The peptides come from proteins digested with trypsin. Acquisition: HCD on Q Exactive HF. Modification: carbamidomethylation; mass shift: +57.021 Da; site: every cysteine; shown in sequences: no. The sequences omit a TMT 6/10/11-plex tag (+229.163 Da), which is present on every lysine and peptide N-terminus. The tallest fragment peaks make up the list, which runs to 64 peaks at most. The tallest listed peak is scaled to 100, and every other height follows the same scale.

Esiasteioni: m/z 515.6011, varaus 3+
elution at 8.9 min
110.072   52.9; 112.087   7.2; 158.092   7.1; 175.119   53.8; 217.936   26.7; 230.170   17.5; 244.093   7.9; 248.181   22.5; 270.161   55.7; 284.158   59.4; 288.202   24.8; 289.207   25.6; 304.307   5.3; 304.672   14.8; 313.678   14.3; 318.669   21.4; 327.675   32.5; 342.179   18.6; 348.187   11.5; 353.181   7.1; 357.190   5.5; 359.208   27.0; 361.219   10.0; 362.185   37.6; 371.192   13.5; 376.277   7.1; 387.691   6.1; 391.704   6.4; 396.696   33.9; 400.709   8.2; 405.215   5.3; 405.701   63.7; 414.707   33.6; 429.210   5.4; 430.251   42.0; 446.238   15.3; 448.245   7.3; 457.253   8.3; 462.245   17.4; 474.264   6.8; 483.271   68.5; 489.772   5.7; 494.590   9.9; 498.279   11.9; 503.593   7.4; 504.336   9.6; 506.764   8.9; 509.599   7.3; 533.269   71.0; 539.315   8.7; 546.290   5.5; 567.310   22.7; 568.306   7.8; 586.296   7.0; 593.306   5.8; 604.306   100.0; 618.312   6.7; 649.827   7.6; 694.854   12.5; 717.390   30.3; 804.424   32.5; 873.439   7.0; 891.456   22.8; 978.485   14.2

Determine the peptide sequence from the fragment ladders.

Precursor m/z 515.6011, charge 3+, neutral mass 1543.781 Da.

y ions: C-terminus first, starting mass water plus a proton (19.018):
y1 175.119: +156.101 = R
y(n) 446.238: +271.119 = a gap, perhaps D + R
y(n) 533.269: +87.031 = S
y(n) 604.306: +71.037 = A
y(n) 717.390: +113.084 = L/I
y(n) 804.424: +87.034 = S
y(n) 891.456: +87.032 = S
y(n) 978.485: +87.029 = S
From the end of the y ladder to the whole peptide (MH+): 566.30 = unidentified residues

b ladder as read from the N-terminus, with a proton (1.007) as the base:
b2 430.251: +429.244 = a gap, perhaps A + E, after taking off the terminal +229.16
b3 567.310: +137.059 = H

Reading, N- to C-terminus: [gap 429.244]HSSSLAS[gap 271.119]R (unresolved stretches are given as masses). L is written for L/I.

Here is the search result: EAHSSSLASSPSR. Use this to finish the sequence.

- (tmt)-EA: calculated 429.243, observed 429.244
- SPS: calculated 271.117, observed 271.119
Its calculated mass is 1543.779 Da, and the precursor gives 1543.781.

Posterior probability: 0.99
Interpreted peaks:
m/z 110.07: imm(H)
m/z 112.09: imm(R-NH3)
m/z 158.09: y1-NH3
m/z 175.12: y1
m/z 230.17: tag ion
m/z 284.16: b3 2+
m/z 318.67: b4-H2O 2+
m/z 327.68: b4 2+
m/z 342.18: y3-NH3
m/z 362.19: b5-H2O 2+
m/z 371.19: b5 2+
m/z 405.70: b6-H2O 2+
m/z 414.71: b6 2+
m/z 429.21: y4-NH3
m/z 430.25: b2
m/z 446.24: y4
m/z 462.25: b7-H2O 2+
m/z 506.76: b8 2+
m/z 509.60: p-H2O 3+
m/z 533.27: y5
m/z 539.32: a3
m/z 567.31: b3
m/z 586.30: y6-H2O
m/z 604.31: y6
m/z 717.39: y7
m/z 804.42: y8
m/z 873.44: y9-H2O
m/z 891.46: y9
m/z 978.49: y10